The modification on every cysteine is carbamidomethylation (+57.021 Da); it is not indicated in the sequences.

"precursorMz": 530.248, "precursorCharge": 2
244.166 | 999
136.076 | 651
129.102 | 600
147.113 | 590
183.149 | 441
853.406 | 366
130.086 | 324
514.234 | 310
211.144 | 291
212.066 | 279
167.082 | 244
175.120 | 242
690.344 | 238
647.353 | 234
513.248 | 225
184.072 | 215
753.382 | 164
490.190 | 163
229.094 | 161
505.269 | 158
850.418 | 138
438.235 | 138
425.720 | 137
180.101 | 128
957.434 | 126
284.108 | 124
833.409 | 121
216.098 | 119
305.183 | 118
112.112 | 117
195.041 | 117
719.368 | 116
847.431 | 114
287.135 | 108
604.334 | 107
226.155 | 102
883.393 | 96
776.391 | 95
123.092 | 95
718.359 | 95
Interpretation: NNNDVCVPK, probable
Molecular formula: C42H70N14O16S
Calculated monoisotopic mass: 1058.4815 Da
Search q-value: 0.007
Neutral mass: 1058.481 Da
Order not fixed by the main ion series: N3-V7
Peak identities: 244.166 (y(2)), 129.102 (y(1)-H2O), 147.113 (y(1)), 130.086 (y(1)-NH3), 212.066 (b(2)-NH3), 229.094 (b(2)), 226.155 (y(2)-H2O)

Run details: Sample species: Bombyx mori. Conditions of this sample: material: whole animal; time: egg, freshly laid (white); stage: egg. Proteins were proteolysed with trypsin. MS2 spectra: HCD, acquired on Orbitrap Exploris 480.